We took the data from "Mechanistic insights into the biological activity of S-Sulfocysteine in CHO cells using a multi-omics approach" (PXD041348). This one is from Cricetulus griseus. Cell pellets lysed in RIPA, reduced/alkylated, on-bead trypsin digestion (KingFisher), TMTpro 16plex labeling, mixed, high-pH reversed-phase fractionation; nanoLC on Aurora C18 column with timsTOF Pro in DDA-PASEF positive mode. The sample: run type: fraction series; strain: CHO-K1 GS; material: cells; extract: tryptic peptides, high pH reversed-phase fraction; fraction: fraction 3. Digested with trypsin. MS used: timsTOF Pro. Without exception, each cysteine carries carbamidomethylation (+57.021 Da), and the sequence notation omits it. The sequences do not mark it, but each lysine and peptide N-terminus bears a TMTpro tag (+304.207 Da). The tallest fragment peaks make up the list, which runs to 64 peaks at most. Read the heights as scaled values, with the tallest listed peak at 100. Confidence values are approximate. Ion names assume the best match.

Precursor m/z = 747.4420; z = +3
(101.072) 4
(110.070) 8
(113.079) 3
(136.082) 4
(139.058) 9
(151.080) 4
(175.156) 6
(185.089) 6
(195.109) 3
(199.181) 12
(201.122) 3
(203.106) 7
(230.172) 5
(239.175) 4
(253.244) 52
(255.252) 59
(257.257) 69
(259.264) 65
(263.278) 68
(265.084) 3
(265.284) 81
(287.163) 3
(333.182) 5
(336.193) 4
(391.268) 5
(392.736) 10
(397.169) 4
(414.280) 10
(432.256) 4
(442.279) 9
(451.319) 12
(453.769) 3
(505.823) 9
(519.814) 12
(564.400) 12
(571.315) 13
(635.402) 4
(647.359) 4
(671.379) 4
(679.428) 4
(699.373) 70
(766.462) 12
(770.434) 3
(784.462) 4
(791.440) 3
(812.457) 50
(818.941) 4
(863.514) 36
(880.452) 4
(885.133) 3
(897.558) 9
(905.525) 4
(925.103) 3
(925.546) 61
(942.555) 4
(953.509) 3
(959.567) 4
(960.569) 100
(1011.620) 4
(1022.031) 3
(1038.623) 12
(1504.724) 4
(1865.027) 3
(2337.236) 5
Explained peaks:
ion	m/z
y1 +K	451.32
y2 +L	564.40
y3 +D	679.43
y4 +S	766.46
y5 +P	863.51
y5^2	432.26
y6 +P	960.57
b2 +HE	571.32
b3 +Q	699.37
b4 +I	812.46
b5 +L	925.55
b6 +I	1038.62
b6^2	519.81
y6-H2O	942.56
a1	414.28
a3	671.38
a4	784.46
PPSD internal	397.17
imm Q	101.07
imm H	110.07
Sequences that fit:
1. HEQILILEPPSDLK	99%
Theoretical neutral mass: 2239.3073 Da
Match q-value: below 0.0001
Observed mass: 2239.304 Da